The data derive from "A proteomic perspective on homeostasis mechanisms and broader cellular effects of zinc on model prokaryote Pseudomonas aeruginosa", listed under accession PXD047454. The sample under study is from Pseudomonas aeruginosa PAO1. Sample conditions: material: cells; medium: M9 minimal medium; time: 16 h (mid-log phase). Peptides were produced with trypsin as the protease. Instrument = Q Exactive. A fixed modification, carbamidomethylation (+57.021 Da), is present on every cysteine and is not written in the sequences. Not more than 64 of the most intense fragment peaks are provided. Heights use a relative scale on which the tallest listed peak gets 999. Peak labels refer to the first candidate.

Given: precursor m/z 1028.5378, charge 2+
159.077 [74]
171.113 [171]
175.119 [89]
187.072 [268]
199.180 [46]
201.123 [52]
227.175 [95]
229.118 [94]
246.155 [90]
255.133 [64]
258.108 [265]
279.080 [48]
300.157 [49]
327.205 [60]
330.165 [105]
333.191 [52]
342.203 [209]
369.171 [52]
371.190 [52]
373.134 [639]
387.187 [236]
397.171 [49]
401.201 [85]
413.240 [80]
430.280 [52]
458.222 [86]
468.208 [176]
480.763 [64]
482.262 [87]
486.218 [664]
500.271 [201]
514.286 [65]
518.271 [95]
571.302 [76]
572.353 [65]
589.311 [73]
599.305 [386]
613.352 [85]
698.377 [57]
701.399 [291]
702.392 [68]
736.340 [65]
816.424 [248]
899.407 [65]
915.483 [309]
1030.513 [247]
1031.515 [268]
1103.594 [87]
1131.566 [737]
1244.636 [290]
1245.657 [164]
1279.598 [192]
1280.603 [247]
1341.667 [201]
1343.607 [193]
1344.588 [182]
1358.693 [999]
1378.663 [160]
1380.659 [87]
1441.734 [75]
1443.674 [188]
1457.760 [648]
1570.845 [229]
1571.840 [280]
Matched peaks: y1 +R = 175.119, y2 +A = 246.155, y4 +AL = 430.280, y6 +AA = 572.353, y7 +E = 701.399, y8 +D = 816.424, y9 +V = 915.483, y10 +D = 1030.513, y11 +T = 1131.566, y12 +L = 1244.636, y13 +N = 1358.693, y14 +V = 1457.760, y15 +L = 1570.845, b2 +DA = 187.072, b3 +A = 258.108, b4 +D = 373.134, b5 +L = 486.218, b6 +L = 599.305, b7 +V = 698.377, y13-NH3 = 1341.667, b5-H2O = 468.208, a2 = 159.077, a5 = 458.222, internal LL-CO = 199.180, internal DL-CO = 201.123, internal LL = 227.175, internal DL = 229.118, internal ADL = 300.157, internal LVN = 327.205, internal LTD = 330.165, internal DLL = 342.203, internal AADL = 371.190, internal ADLL = 413.240, y10+i = 1031.515, y15+i = 1571.840
Sequence: DAADLLVNLTDVDEAAALAR, probability 0.90
Formula: C87H146N24O33; Precursor mass error: +6.1 ppm; Cleavages seen: 16 of 19; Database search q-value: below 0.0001; From protein: Haem-oxygenase-associated N-terminal helices domain-containing protein (PA3518, Q9HY91); Position in protein: 157-176; Organism: Pseudomonas aeruginosa; Neutral mass: 2055.061 Da